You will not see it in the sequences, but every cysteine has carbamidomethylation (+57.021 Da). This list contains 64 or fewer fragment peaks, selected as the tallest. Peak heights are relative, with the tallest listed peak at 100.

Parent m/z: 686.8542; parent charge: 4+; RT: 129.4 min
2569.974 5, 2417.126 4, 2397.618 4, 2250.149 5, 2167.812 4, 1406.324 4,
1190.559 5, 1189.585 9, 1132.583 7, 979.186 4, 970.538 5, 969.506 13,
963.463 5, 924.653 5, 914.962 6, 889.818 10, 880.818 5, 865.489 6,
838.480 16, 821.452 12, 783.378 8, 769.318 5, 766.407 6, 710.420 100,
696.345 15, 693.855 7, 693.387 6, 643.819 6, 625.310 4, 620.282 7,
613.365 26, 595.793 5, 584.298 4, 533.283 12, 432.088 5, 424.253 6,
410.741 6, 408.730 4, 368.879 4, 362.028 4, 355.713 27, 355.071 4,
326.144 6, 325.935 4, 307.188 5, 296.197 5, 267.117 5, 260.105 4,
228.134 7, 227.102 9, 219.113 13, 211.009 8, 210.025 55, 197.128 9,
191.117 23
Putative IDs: {"AFMGNVSGKAPEPVVQYMQPPEVLR": 0.90}
Mods: none
Molecular formula: C123H194N32O35S2
Precursor error: +1.9 ppm
Backbone bonds with an ion: 10 of 24
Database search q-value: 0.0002
Measured neutral mass: 2743.388 Da
Stretches of unproven order: A1-F2, M3-V6, S7-A10, P11-E12, V14-Q16, P21-R25
Assigned peaks: 613.365 is y5 | 307.188 is y5++ | 710.420 is y6 | 355.713 is y6++ | 838.480 is y7 | 969.506 is y8 | 1132.583 is y9 | 219.113 is b2 | 620.282 is b6 | 963.463 is b10 | 1189.585 is b12 | 643.819 is b13++ | 693.387 is y6-NH3 | 821.452 is y7-NH3 | 410.741 is y7-H2O++ | 191.117 is a2 | 197.128 is PV internal | 227.102 is PE internal | 228.134 is VQ internal | 260.105 is MQ internal | 296.197 is PVV internal | 424.253 is PVVQ internal

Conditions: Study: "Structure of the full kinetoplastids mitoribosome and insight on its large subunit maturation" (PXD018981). Species listed for the study: Leishmania tarentolae and Trypanosoma cruzi cruzi. Digested with trypsin. MS/MS acquired on Q Exactive.